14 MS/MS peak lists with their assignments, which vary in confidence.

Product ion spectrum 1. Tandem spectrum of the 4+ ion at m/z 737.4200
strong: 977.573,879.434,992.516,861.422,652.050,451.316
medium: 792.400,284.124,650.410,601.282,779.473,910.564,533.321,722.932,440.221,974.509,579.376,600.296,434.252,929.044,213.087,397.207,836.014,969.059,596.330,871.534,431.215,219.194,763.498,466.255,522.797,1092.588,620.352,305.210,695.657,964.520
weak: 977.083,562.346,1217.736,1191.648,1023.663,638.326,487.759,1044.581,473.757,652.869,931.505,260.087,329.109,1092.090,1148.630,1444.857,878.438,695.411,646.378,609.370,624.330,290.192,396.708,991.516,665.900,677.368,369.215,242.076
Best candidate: (itraq8)-EVSGDSIPDALLNLGHIFLAQK(itraq8) picked at isotope +1 (99%)
Matched intensity: 81%
From protein: Uncharacterized protein (PHATRDRAFT_42758, B7FPF6)
Position in protein: 908-929
Species: Phaeodactylum tricornutum
Neutral mass: 2945.651 Da (M+1 peak)
Ion assignments:
  451.32 y1
  579.38 y2
  290.19 y2++
  650.41 y3
  763.50 y4
  910.56 y5
  1023.66 y6
  1217.74 y8
  609.37 y8++
  665.90 y9++
  1444.86 y10
  722.93 y10++
  779.47 y11++
  836.01 y12++
  871.53 y13++
  929.04 y14++
  977.57 y15++
  652.05 y15+++
  434.25 b1
  533.32 b2
  620.35 b3
  677.37 b4
  792.40 b5
  879.43 b6
  992.52 b7
  1092.09 b18++
  1148.63 b19++
  562.35 y2-NH3
  969.06 y15-NH3++
  861.42 b6-H2O
  974.51 b7-H2O
  964.52 a7
  213.09 internal PD
  242.08 internal SGD-H2O
  260.09 internal SGD
  284.12 internal PDA
  397.21 internal IPDA
  624.33 internal PDALLN
  305.21 tag ion
  1092.59 b18++ M+1

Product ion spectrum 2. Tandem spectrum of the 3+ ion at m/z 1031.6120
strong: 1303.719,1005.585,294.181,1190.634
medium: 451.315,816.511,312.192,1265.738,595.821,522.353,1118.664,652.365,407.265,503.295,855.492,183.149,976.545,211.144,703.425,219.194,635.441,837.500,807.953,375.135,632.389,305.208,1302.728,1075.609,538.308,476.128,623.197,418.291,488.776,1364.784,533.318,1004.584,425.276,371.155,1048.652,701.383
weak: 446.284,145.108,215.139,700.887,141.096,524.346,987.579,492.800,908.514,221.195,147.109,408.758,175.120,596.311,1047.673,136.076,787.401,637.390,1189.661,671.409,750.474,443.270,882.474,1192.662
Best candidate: (itraq8)-LDVALC(cam)VDLPITLVFLPASDIAK(itraq8) picked at isotope +1 (99%)
Matched intensity: 73%
From protein: ATP phosphoribosyltransferase (PTTT1_LOCUS27230, A0A8J9TNZ4)
Position in protein: 43-65
Species: Phaeodactylum tricornutum
Neutral mass: 3091.814 Da (M+1 peak)
Ion assignments:
  451.32 y1
  522.35 y2
  635.44 y3
  750.47 y4
  837.50 y5
  1005.59 y7
  503.30 y7++
  1118.66 y8
  1265.74 y9
  1364.78 y10
  418.29 b1
  533.32 b2
  632.39 b3
  703.43 b4
  816.51 b5
  976.55 b6
  1075.61 b7
  1190.63 b8
  1303.72 b9
  987.58 y7-H2O
  183.15 internal LP-CO
  211.14 internal LP
  215.14 internal IT
  294.18 internal PIT-H2O
  312.19 internal PIT
  371.16 internal PASD
  425.28 internal LPIT
  524.35 internal PITLV
  671.41 internal PITLVF

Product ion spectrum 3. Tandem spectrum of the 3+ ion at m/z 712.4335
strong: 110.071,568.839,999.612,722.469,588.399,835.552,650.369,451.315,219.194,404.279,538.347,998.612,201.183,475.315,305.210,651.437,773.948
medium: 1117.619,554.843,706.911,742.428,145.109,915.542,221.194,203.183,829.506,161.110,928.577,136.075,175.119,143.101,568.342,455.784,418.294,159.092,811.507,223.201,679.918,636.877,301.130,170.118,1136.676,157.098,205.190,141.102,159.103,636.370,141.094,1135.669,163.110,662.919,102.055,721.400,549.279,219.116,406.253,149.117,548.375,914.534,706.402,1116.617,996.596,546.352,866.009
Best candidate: (itraq8)-VALPGSVAHYIAISK(itraq8) picked at isotope +1 (99%)
Matched intensity: 68%
From protein: sn-1-specific diacylglycerol lipase (PTTT1_LOCUS28193, A0A8J9TPC8)
Position in protein: 221-235
Species: Phaeodactylum tricornutum
Neutral mass: 2134.279 Da (M+1 peak)
Ion assignments:
  451.32 y1
  538.35 y2
  651.44 y3
  722.47 y4
  835.55 y5
  998.61 y6
  1135.67 y7
  568.34 y7++
  773.95 y12++
  866.01 y14++
  404.28 b1
  475.32 b2
  588.40 b3
  829.51 b6
  928.58 b7
  999.61 b8
  1136.68 b9
  568.84 b9++
  650.37 b10++
  706.91 b11++
  742.43 b12++
  301.13 internal HY
  549.28 internal PGSVAH
  110.07 imm. H
  136.08 imm. Y
  305.21 tag ion

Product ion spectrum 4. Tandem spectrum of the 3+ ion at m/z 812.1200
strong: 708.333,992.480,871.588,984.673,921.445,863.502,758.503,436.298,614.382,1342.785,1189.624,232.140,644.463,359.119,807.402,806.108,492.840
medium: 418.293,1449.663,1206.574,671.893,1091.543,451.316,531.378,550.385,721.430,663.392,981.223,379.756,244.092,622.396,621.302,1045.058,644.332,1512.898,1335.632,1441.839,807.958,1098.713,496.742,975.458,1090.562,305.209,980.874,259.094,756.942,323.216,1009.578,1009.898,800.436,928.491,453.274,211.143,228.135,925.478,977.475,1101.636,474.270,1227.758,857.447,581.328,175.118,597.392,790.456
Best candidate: (itraq8)-LLLNLLNEDVANVSM(ox)ELGR picked at isotope +1 (99%)
Matched intensity: 64%
From protein: Protein unc-45 homolog B (PHATRDRAFT_34457, B7FW35)
Position in protein: 186-204
Species: Phaeodactylum tricornutum
Neutral mass: 2433.338 Da (M+1 peak)
Ion assignments:
  175.12 y1
  232.14 y2
  474.27 y4
  621.30 y5
  708.33 y6
  807.40 y7
  921.45 y8
  992.48 y9
  496.74 y9++
  1091.54 y10
  1206.57 y11
  1335.63 y12
  1449.66 y13
  418.29 b1
  531.38 b2
  644.46 b3
  758.50 b4
  871.59 b5
  984.67 b6
  1098.71 b7
  1227.76 b8
  1342.79 b9
  1441.84 b10
  1512.90 b11
  644.33 y6-CH4SO
  857.45 y8-CH4SO
  975.46 y9-NH3
  806.11 prec-NH3+++
  228.14 internal LN
  244.09 internal NE
  359.12 internal NED
  305.21 tag ion

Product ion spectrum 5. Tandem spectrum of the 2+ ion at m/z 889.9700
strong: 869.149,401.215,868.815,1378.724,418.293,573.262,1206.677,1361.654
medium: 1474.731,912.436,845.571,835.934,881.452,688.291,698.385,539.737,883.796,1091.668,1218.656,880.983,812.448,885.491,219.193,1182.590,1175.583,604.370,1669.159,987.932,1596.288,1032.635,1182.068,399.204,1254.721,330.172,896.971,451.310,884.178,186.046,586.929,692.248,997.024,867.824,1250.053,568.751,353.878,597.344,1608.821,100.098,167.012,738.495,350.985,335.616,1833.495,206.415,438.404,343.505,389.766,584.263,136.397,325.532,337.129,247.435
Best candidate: (itraq8)-IWFNLLN(deam)GDPER (40%)
Neutral mass: 1777.925 Da
Ion assignments:
  401.22 y3
  573.26 y5
  688.29 y6
  1175.58 y10
  1361.65 y11
  418.29 b1
  604.37 b2
  1091.67 b6
  1206.68 b7
  1378.72 b9
  880.98 prec-H2O++
  881.45 prec-NH3++

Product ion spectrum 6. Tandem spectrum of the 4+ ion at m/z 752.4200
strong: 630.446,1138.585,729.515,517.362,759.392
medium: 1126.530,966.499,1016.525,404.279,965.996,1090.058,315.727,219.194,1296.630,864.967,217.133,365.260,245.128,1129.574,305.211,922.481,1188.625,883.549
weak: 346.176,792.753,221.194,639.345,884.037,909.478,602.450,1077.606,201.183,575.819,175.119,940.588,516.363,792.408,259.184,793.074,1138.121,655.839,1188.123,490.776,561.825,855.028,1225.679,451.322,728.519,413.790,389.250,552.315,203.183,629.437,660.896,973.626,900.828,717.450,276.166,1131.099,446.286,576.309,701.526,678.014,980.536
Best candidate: (itraq8)-VLIVPFTSDK(itraq8)GLC(cam)GGVNSYITR picked at isotope +2 (99%)
Matched intensity: 84%
From protein: ATP synthase subunit gamma, mitochondrial (PHATRDRAFT_18398, B7FTE2)
Position in protein: 93-114
Species: Phaeodactylum tricornutum
Neutral mass: 3005.651 Da (M+2 peak)
Ion assignments:
  175.12 y1
  276.17 y2
  389.25 y3
  552.32 y4
  639.35 y5
  909.48 y8
  966.50 y9
  1126.53 y10
  1296.63 y12
  864.97 y13++
  922.48 y14++
  966.00 y15++
  1016.53 y16++
  678.01 y16+++
  1090.06 y17++
  1138.59 y18++
  759.39 y18+++
  1188.12 y19++
  792.41 y19+++
  404.28 b1
  517.36 b2
  630.45 b3
  729.52 b4
  973.63 b6
  855.03 b10++
  883.55 b11++
  1129.57 y18-H2O++
  602.45 a3
  701.53 a4
  217.13 internal PF-CO
  245.13 internal PF
  346.18 internal PFT
  980.54 internal PFTSDK(itraq8)
  305.21 tag ion
  1188.63 y19++ M+1

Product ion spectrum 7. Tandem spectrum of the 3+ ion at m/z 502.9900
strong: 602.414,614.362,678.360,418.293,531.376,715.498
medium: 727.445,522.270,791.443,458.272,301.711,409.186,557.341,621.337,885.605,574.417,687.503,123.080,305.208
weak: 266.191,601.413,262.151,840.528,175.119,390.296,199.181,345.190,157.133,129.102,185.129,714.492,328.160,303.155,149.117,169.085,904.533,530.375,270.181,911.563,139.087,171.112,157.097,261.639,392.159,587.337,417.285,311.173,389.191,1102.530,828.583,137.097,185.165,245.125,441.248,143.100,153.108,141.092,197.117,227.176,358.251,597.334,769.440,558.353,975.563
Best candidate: (itraq8)-LIALLGVIM(ox)SR picked at isotope +1 (99%)
Matched intensity: 89%
From protein: Phosphomannomutase (PTTT1_LOCUS23177, A0A8J9S734)
Position in protein: 450-460
Species: Phaeodactylum tricornutum
Neutral mass: 1505.948 Da (M+1 peak)
Ion assignments:
  175.12 y1
  262.15 y2
  409.19 y3
  522.27 y4
  261.64 y4++
  621.34 y5
  311.17 y5++
  678.36 y6
  791.44 y7
  904.53 y8
  975.56 y9
  418.29 b1
  531.38 b2
  602.41 b3
  715.50 b4
  828.58 b5
  885.61 b6
  245.13 y2-NH3
  345.19 y3-CH4SO
  392.16 y3-NH3
  458.27 y4-CH4SO
  557.34 y5-CH4SO
  614.36 y6-CH4SO
  727.45 y7-CH4SO
  840.53 y8-CH4SO
  911.56 y9-CH4SO
  390.30 a1
  574.42 a3
  687.50 a4
  129.10 internal GV-CO
  157.10 internal GV
  157.13 internal IA-CO
  171.11 internal LG
  185.13 internal IA
  199.18 internal LL-CO
  227.18 internal LL
  270.18 internal LGV

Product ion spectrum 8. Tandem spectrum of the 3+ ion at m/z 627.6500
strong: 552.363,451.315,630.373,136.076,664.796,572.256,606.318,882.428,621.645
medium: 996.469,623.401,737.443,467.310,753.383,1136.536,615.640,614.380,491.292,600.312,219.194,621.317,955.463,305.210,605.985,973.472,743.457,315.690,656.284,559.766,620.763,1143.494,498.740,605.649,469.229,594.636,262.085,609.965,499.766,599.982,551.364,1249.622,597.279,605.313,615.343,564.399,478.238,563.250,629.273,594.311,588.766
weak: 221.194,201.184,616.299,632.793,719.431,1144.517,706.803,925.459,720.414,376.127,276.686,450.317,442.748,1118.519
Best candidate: (itraq8)-WDFENM(ox)NATK(itraq8) picked at isotope +1 (99%)
Matched intensity: 47%
From protein: UDP-Glucose-Pyrophosphorylase/Phosphoglucomutase (UGP/PGM, B7GE51)
Position in protein: 931-940
Species: Phaeodactylum tricornutum
Neutral mass: 1879.928 Da (M+1 peak)
Ion assignments:
  451.32 y1
  552.36 y2
  276.69 y2++
  623.40 y3
  737.44 y4
  442.75 y5++
  499.77 y6++
  491.29 b1
  606.32 b2
  753.38 b3
  882.43 b4
  996.47 b5
  1143.49 b6
  719.43 y4-H2O
  720.41 y4-NH3
  605.99 prec-CH4SO+++
  621.32 prec-H2O+++
  621.65 prec-NH3+++
  262.09 internal NM(ox)
  376.13 internal NM(ox)N
  305.21 tag ion

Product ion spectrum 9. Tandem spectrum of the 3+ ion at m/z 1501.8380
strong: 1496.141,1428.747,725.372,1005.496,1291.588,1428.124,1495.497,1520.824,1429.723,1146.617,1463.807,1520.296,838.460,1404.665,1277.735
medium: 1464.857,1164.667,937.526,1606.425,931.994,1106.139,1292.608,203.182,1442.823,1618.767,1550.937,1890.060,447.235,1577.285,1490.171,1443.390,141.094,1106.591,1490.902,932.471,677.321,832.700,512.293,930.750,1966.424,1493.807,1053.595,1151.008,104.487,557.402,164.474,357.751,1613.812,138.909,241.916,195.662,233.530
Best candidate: (itraq8)-GTFDLVNILADLSK(itraq8)DK(itraq8)GAITIIGGGDSVAATEQSGR picked at isotope +1 (90%)
Matched intensity: 39%
From protein: Phosphoglycerate kinase (PGK1, Q9M7P7)
Position in protein: 374-409
Species: Phaeodactylum tricornutum
Neutral mass: 4502.492 Da (M+1 peak)
Ion assignments:
  447.24 y4
  677.32 y6
  1005.50 y10
  1291.59 y14
  1404.67 y15
  1146.62 y21++
  725.37 b4
  838.46 b5
  937.53 b6
  1164.67 b8
  1277.74 b9
  1463.81 b11
  1106.14 b15++
  1442.82 b19++
  1606.43 b22++
  1495.50 prec-H2O+++

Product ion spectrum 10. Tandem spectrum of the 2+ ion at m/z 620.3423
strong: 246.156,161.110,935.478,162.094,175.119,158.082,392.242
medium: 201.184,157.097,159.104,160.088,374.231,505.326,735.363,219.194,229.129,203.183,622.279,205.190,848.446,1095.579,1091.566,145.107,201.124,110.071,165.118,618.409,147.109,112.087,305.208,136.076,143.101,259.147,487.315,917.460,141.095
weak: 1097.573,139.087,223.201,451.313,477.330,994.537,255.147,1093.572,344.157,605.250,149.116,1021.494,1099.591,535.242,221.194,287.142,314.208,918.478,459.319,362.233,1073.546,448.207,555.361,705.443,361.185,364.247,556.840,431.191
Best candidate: (itraq8)-SIISSSDAR (99%)
Precursor mass error: -5.9 ppm
Matched intensity: 38%
From protein: Uncharacterized protein (PTTT1_LOCUS15990, A0A8J9S4C4)
Position in protein: 21-29
Species: Phaeodactylum tricornutum
Neutral mass: 1238.670 Da
Ion assignments:
  175.12 y1
  246.16 y2
  361.19 y3
  448.21 y4
  535.24 y5
  622.28 y6
  735.36 y7
  848.45 y8
  392.24 b1
  505.33 b2
  618.41 b3
  705.44 b4
  994.54 b7
  229.13 y2-NH3
  344.16 y3-NH3
  431.19 y4-NH3
  605.25 y6-NH3
  487.32 b2-H2O
  364.25 a1
  477.33 a2
  314.21 internal IIS
  112.09 imm. R-NH3

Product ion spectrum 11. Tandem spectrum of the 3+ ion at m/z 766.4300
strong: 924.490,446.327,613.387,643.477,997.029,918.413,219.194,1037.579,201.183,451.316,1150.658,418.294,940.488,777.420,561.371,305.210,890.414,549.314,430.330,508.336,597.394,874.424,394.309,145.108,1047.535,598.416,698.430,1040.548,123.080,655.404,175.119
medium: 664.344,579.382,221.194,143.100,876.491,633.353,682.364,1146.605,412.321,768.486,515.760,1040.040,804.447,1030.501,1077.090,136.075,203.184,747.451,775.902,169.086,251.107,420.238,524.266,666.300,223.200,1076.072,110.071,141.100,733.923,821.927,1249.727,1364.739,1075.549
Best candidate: (itraq8)-LTIDEVAGAFADLFGK(itraq8) + a sodium ion in place of a proton (+21.982 Da) (site open) (40%)
Neutral mass: 2296.268 Da
Ion assignments:
  451.32 y1
  508.34 y2
  655.40 y3
  768.49 y4
  775.90 y12++
  940.49 y15++
  418.29 b1
  747.45 b4
  876.49 b5
  305.21 tag ion

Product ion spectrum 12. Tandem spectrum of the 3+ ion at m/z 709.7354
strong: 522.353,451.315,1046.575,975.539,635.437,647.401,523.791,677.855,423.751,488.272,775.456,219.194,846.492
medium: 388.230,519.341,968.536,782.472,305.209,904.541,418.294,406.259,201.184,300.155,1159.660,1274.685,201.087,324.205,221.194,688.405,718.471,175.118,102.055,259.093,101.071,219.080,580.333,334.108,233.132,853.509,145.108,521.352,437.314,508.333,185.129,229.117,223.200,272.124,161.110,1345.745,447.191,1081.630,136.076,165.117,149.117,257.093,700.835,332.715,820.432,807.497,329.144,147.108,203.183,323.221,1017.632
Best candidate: (itraq8)-TLQQAQ(deam)ALDAM(ox)LAK(itraq8) (99%)
Precursor mass error: -1.1 ppm
Matched intensity: 61%
From protein: Adenylate kinase active site lid domain-containing protein (PTTT1_LOCUS12853, A0A8J9T915)
Position in protein: 87-100
Species: Phaeodactylum tricornutum
Neutral mass: 2126.184 Da
Ion assignments:
  451.32 y1
  522.35 y2
  635.44 y3
  782.47 y4
  853.51 y5
  968.54 y6
  406.26 b1
  519.34 b2
  647.40 b3
  775.46 b4
  846.49 b5
  975.54 b6
  1046.58 b7
  1159.66 b8
  1274.69 b9
  718.47 y4-CH4SO
  904.54 y6-CH4SO
  688.41 prec-CH4SO+++
  185.13 internal AL
  201.09 internal AQ(deam)
  219.08 internal AM(ox)
  229.12 internal LD
  272.12 internal AQ(deam)A
  300.16 internal ALD
  329.14 internal QAQ(deam)
  334.11 internal DAM(ox)
  447.19 internal LDAM(ox)
  101.07 imm. Q
  305.21 tag ion

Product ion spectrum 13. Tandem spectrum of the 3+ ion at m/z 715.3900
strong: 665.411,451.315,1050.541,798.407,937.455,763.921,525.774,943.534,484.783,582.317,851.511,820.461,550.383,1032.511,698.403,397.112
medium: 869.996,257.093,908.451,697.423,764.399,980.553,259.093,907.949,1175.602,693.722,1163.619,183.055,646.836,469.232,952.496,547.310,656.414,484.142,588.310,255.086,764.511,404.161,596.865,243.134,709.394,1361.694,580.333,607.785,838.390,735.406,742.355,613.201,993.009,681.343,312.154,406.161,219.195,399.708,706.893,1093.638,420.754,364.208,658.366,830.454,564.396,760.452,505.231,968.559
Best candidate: no peptide assigned
Neutral mass: 2143.148 Da

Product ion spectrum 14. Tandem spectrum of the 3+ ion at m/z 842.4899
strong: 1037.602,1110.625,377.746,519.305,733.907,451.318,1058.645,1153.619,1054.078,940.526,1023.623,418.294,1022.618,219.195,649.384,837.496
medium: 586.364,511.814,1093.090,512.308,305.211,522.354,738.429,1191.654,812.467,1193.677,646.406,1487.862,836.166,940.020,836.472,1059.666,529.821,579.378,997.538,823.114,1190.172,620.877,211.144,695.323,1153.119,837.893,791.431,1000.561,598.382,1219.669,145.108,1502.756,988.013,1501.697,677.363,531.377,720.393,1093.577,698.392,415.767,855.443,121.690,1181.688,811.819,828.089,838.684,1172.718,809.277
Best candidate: (itraq8)-LLDAILDLC(cam)GVPADK(itraq8)FR picked at isotope +1 (99%)
Matched intensity: 40%
From protein: Histidine--tRNA ligase, cytoplasmic (PTTT1_LOCUS33023, A0A8J9T006)
Position in protein: 160-176
Species: Phaeodactylum tricornutum
Neutral mass: 2524.448 Da (M+1 peak)
Ion assignments:
  377.75 y3++
  1037.60 y6
  519.31 y6++
  1193.68 y8
  677.36 y9++
  733.91 y10++
  791.43 y11++
  940.02 y14++
  997.54 y15++
  1054.08 y16++
  418.29 b1
  531.38 b2
  646.41 b3
  1058.65 b7
  1487.86 b11
  836.47 prec-NH3+++
  305.21 tag ion
  940.53 y14++ M+1

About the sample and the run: The sample was obtained from Phaeodactylum tricornutum. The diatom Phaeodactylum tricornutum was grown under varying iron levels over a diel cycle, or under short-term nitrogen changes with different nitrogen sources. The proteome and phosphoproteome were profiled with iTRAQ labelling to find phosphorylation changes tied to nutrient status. Proteins were digested with trypsin. The spectra were recorded on LTQ Orbitrap Velos.